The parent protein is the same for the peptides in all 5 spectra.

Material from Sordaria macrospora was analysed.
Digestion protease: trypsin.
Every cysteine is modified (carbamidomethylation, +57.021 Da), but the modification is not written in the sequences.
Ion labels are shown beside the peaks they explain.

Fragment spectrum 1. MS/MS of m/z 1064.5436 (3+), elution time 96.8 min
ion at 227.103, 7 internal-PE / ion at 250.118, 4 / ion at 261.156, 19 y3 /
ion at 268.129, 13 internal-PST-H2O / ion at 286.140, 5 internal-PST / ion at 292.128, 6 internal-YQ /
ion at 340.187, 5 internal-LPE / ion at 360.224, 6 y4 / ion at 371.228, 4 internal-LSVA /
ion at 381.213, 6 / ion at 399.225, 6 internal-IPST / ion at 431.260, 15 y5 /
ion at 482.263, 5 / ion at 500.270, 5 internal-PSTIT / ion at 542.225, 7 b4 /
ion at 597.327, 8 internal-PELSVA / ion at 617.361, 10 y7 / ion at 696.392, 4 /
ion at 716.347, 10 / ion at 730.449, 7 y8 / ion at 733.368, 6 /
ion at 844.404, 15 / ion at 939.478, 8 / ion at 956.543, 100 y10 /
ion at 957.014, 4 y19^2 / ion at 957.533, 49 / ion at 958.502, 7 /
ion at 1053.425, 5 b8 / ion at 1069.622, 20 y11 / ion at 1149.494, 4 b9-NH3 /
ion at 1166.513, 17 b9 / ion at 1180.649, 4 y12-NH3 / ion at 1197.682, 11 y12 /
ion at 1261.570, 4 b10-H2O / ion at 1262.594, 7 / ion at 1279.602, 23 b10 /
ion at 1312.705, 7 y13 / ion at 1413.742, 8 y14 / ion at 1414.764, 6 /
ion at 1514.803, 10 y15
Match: YSYQYQGYLIPSTITTDQLPELSVAVGGK
Reliability: 99%
Competing matches: nothing close

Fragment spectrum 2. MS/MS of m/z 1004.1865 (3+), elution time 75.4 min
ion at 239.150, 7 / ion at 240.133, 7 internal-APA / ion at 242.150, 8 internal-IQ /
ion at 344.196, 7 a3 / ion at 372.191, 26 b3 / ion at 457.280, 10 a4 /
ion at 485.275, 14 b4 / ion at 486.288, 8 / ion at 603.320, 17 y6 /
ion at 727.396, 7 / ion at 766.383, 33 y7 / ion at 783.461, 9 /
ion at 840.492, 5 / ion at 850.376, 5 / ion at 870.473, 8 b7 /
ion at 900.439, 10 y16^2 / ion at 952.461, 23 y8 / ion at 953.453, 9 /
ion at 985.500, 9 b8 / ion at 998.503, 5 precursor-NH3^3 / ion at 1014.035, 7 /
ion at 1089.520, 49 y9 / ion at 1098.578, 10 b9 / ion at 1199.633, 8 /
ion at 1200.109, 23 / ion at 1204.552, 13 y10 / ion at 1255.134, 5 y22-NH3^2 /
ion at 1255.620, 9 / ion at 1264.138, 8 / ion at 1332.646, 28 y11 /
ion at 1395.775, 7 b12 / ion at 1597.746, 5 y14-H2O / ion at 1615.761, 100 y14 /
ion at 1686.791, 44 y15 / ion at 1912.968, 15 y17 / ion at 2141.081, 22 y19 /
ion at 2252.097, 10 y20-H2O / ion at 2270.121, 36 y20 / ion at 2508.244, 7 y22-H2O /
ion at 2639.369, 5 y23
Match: [Gln->pyro-Glu]-QFIIQKEDLLLAPADKDHWYGGVQSR
Reliability: 99%
Competing matches: nothing close

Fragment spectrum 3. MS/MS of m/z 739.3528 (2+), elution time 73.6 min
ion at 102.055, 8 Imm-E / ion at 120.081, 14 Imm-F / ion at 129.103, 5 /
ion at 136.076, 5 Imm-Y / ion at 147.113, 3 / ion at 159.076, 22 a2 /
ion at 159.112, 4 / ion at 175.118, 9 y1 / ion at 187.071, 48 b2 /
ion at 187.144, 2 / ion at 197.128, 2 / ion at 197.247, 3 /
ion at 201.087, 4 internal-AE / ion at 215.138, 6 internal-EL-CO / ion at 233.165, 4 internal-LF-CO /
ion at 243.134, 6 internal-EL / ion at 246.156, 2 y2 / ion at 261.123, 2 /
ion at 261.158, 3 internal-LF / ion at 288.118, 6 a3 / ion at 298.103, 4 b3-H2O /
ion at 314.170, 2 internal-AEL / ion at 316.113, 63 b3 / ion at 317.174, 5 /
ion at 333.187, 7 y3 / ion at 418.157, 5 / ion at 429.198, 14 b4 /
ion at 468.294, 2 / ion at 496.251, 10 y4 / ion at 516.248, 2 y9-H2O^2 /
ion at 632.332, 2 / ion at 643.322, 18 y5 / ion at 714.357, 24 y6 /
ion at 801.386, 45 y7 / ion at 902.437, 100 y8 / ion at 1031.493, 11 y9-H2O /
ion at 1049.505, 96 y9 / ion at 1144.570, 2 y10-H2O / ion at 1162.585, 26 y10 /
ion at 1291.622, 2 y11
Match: DAELFTSAFYSAR
Reliability: 99%
Competing matches: nothing close

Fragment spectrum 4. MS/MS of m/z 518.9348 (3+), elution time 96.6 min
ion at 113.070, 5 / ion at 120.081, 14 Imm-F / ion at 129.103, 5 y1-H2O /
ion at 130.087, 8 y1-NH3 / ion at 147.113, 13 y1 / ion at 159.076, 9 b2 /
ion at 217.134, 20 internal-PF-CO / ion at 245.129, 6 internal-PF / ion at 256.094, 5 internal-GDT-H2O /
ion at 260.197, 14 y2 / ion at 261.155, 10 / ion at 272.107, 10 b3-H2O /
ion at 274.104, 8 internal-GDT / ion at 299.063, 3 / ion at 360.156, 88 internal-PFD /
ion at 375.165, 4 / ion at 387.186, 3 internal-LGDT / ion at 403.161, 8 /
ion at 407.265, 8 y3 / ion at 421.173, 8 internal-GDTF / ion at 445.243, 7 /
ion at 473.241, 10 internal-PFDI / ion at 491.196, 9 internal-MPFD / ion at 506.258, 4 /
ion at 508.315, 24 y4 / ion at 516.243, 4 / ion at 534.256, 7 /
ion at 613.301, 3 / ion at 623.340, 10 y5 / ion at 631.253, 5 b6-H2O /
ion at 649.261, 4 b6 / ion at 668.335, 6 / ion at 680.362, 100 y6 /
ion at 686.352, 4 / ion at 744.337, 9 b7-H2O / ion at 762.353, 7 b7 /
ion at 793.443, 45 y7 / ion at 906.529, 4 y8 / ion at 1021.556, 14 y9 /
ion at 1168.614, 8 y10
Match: GTMPFDILGDTFLK
Reliability: 99%
Competing matches: nothing close

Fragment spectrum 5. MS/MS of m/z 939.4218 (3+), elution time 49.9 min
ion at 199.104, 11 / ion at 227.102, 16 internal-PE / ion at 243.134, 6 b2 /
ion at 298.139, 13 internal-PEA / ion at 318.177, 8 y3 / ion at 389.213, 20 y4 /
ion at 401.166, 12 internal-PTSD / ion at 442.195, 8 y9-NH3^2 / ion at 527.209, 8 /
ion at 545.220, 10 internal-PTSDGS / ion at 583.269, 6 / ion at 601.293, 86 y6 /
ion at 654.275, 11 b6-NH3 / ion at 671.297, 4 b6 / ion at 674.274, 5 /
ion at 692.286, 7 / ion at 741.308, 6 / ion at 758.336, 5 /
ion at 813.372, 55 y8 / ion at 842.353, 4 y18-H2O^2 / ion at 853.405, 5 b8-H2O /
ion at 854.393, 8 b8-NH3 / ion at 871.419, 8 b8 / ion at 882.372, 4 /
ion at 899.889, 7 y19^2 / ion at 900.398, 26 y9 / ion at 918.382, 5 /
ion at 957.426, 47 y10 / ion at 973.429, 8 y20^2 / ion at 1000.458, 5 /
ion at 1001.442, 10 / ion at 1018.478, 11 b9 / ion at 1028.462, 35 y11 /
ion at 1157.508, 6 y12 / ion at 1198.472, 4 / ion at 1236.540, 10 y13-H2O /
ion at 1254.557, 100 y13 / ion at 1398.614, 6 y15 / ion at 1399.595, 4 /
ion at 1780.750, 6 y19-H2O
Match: IEANQDTVFPTSDGSPEAGSPDPDAGNK
Reliability: 99%
Competing matches: nothing close

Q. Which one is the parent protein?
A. Peptidase A1 domain-containing protein (SMACR_07843, A0A8S8ZLD4).

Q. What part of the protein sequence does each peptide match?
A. DAELFTSAFYSAR (259-271), YSYQYQGYLIPSTITTDQLPELSVAVGGK (359-387), QFIIQKEDLLLAPADKDHWYGGVQSR (388-413), GTMPFDILGDTFLK (414-427), IEANQDTVFPTSDGSPEAGSPDPDAGNK (446-473).

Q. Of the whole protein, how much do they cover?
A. 110 of its 493 residues (22%).